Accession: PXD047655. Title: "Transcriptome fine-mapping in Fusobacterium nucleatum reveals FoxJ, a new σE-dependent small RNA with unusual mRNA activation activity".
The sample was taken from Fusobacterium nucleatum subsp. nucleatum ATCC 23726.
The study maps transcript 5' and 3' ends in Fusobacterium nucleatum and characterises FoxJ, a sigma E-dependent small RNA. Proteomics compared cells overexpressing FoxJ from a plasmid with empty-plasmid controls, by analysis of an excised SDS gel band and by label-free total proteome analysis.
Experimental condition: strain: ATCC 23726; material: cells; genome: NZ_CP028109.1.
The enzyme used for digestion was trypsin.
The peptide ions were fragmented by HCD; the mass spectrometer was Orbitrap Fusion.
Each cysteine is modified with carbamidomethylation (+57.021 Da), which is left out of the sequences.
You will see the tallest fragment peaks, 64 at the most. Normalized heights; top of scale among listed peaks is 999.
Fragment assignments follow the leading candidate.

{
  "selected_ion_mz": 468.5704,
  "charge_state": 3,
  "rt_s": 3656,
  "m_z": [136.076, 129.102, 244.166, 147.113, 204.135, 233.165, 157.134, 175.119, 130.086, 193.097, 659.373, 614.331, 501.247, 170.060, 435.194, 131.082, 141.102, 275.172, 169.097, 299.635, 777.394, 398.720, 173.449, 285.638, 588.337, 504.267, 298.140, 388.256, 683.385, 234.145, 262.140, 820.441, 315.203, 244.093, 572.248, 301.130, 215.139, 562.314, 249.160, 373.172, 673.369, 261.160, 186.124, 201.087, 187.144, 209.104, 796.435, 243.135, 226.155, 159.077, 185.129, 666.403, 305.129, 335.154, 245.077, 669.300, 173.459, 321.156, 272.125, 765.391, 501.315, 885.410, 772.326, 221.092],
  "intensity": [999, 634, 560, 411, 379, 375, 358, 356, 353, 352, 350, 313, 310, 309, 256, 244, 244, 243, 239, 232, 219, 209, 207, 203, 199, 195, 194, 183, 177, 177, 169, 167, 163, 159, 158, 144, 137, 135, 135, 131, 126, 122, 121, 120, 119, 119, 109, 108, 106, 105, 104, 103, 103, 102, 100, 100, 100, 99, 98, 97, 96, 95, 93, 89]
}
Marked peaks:
147.113	y1 +K
204.135	y2 +G
275.172	y3 +A
388.256	y4 +L
588.337	y6 +AE
659.373	y7 +A
796.435	y8 +H
398.720	y8^2+
373.172	b6^2+
129.102	y1-18
130.086	y1-17
186.124	y2-18
272.125	internal-AAE
298.140	internal-PAE
669.300	internal-PAEYHA
136.076	imm(Y)
Peptide call: FPAEYHAAELAGK (near certain, 99%)
Precursor mass error: +0.9 ppm; Bonds covered: 7 of 12; Protein match: Trigger factor (tig, Q8R5Z2); Position in protein: 218-230; Neutral mass: 1402.689 Da